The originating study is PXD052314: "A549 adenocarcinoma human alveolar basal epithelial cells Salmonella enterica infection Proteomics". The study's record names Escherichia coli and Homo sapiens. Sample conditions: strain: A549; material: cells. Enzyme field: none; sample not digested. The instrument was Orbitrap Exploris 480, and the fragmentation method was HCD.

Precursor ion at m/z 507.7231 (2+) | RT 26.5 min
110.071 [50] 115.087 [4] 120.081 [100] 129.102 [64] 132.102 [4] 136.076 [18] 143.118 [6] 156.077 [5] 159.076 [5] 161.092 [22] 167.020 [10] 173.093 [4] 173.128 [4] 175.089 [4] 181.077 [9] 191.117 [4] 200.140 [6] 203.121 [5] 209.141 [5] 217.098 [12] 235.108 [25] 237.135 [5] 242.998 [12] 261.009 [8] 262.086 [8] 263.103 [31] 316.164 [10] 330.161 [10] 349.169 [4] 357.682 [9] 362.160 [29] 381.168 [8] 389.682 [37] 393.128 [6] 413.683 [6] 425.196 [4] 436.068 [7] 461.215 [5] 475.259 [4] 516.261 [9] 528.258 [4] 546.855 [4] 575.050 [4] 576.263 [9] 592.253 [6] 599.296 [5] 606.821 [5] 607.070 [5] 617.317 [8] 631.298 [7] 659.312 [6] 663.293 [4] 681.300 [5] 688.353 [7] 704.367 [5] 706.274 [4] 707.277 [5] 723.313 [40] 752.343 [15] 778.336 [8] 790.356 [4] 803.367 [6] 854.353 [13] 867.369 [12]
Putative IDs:
1. FDAKNM(+15.99)MAA [75%]
2. FDSKNMMAA [25%]
Precursor neutral mass: 1013.432 Da
Fragment assignments (first sequence): 120.081 = imm. F; 723.313 = b_6; 263.103 = b_2; 362.160 = b_6^2; 235.108 = a_2; 161.092 = y_2; 752.343 = y_7; 854.353 = b_7; 867.369 = y_8; 659.312 = b_6-64; 803.367 = y_8-64; 393.128 = internal NM(+15.99)M; 681.300 = y_6; 461.215 = internal AKNM(+15.99); 790.356 = b_7-64